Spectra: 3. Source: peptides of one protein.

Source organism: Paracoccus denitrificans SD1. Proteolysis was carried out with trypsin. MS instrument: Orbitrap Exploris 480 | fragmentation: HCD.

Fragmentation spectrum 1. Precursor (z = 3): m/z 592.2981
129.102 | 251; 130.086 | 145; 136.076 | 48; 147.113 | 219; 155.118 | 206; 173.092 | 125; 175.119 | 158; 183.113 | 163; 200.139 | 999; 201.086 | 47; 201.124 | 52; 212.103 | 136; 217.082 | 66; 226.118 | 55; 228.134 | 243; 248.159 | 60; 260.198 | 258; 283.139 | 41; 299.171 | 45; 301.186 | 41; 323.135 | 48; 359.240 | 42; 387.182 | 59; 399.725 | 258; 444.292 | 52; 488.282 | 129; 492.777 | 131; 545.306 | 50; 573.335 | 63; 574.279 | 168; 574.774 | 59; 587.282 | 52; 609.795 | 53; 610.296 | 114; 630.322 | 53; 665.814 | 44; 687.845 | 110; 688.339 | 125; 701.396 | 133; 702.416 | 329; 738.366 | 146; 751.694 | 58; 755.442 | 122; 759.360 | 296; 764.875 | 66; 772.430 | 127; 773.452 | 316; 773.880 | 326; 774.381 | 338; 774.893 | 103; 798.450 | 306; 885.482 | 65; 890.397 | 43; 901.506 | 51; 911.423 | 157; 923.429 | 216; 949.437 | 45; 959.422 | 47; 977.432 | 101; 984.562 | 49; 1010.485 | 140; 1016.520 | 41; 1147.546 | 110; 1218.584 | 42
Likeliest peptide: RTGESVEMSPQEAVVR
Est. probability: 99%
Other possibilities: -
Fragment matches: y1 at 175.119 | y7^2+ at 399.725 | y4 at 444.292 | y5 at 573.335 | b6 at 630.322 | y6 at 701.396 | b7 at 759.360 | y7 at 798.450 | y8 at 885.482 | b8 at 890.397 | a9 at 949.437 | b9-H2O at 959.422 | b9 at 977.432 | y9 at 1016.520
Probably co-isolated: NIATGVAHVNSSFNNTK [z=3] - y1 at 147.113 | b2 at 228.134 | y2 at 248.159 | b3 at 299.171 | y8 at 911.423 | y9 at 1010.485 | y10 at 1147.546 | y11 at 1218.584

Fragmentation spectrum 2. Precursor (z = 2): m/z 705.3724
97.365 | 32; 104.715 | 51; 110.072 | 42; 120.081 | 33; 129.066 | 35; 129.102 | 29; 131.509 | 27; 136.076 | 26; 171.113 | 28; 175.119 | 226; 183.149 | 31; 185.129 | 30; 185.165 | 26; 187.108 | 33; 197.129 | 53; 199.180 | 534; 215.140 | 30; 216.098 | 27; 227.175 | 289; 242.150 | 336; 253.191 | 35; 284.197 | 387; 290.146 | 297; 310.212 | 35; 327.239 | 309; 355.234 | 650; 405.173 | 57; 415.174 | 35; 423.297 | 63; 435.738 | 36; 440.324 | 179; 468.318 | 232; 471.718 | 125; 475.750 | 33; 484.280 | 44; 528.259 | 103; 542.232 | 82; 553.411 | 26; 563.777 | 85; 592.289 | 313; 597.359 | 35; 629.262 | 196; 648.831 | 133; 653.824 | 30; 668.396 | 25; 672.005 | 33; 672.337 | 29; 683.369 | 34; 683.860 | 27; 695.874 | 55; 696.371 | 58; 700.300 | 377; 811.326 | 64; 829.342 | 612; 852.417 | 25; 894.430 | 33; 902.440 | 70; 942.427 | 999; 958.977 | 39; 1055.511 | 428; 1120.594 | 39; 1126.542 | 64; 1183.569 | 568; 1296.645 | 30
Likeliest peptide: LLGAIIEASHDDR
Est. probability: 99%
Other possibilities: -
Fragment matches: imm(H) at 110.072 | internal GA at 129.066 | internal LG at 171.113 | y1 at 175.119 | internal AI at 185.129 | a2 at 199.180 | b2 at 227.175 | internal LGA at 242.150 | b3 at 284.197 | y2 at 290.146 | a4 at 327.239 | b4 at 355.234 | y3 at 405.173 | y7^2+ at 415.174 | a5 at 440.324 | b5 at 468.318 | y8^2+ at 471.718 | y9^2+ at 528.259 | y4 at 542.232 | y10^2+ at 563.777 | y11^2+ at 592.289 | y5 at 629.262 | y12^2+ at 648.831 | prec-H2O^2+ at 696.371 | y6 at 700.300 | y7-H2O at 811.326 | y7 at 829.342 | y8 at 942.427 | y9 at 1055.511 | b11 at 1120.594 | y10 at 1126.542 | y11 at 1183.569 | y12 at 1296.645

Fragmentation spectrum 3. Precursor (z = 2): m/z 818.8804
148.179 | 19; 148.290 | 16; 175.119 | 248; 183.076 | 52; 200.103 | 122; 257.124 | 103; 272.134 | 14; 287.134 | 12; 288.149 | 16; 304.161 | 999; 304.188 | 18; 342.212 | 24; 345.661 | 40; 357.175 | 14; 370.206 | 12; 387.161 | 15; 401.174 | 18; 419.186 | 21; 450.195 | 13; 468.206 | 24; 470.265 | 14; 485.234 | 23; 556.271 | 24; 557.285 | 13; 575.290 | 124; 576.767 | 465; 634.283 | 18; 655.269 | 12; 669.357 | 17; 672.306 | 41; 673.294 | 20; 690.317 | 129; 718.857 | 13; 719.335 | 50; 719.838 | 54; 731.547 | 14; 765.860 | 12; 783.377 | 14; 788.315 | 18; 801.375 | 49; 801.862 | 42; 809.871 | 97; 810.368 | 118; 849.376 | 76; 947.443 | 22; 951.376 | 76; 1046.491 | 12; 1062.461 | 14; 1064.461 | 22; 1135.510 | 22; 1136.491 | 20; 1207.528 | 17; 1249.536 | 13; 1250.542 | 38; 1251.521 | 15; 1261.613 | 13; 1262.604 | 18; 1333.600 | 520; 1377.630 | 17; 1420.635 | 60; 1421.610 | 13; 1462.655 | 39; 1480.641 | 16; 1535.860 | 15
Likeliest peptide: AQGLDALYDDRDER
Est. probability: 99%
Other possibilities: -
Fragment matches: y1 at 175.119 | b2-NH3 at 183.076 | b2 at 200.103 | b3 at 257.124 | internal DR at 272.134 | y2-NH3 at 287.134 | y2 at 304.161 | a4 at 342.212 | internal GLDA at 357.175 | b4 at 370.206 | internal DDR at 387.161 | y3-H2O at 401.174 | y3 at 419.186 | b5-NH3 at 468.206 | b5 at 485.234 | b6 at 556.271 | y4-H2O at 557.285 | y4 at 575.290 | y9^2+ at 576.767 | y10^2+ at 634.283 | b7 at 669.357 | y5-H2O at 672.306 | y5-NH3 at 673.294 | y5 at 690.317 | y12^2+ at 719.335 | y12^2+ 13C at 719.838 | y6-NH3 at 788.315 | prec-H2O^2+ at 809.871 | prec-NH3^2+ at 810.368 | b9 at 947.443 | y7-NH3 at 951.376 | b10 at 1062.461 | y8-NH3 at 1064.461 | y9-NH3 at 1135.510 | y10-H2O at 1249.536 | y10-NH3 at 1250.542 | b12 at 1333.600 | y12-NH3 at 1420.635 | b13 at 1462.655

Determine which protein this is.
Proline--tRNA ligase (proS, A1B1L0).

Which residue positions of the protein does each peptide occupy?
LLGAIIEASHDDR (324-336), AQGLDALYDDRDER (374-387), RTGESVEMSPQEAVVR (422-437).

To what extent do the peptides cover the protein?
In residues: 43 of 450, or 10%.